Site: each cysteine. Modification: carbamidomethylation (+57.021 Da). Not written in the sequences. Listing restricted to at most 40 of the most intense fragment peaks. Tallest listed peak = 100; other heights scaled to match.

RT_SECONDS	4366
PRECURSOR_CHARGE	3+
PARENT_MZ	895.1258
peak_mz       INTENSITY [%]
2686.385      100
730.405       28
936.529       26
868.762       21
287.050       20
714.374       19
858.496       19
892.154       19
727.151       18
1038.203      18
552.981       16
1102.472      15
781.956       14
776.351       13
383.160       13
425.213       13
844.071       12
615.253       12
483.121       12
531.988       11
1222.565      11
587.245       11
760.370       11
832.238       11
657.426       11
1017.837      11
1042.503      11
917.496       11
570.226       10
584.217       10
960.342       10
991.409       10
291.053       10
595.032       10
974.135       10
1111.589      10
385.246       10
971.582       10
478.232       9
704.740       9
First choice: (-17.03)-QSPSADDQPGRLQSYVLKEILEAR
Match probability: 0.60
Labelled peaks: 730.41: y6 | 858.50: y7 | 971.58: y8 | 936.53: y16++ | 383.16: b4

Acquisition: Source species: Chlamydomonas reinhardtii. Sample conditions: material: purified mitochondria; extract: immunoprecipitation eluate. The digesting enzyme was trypsin. Instrument: Q Exactive.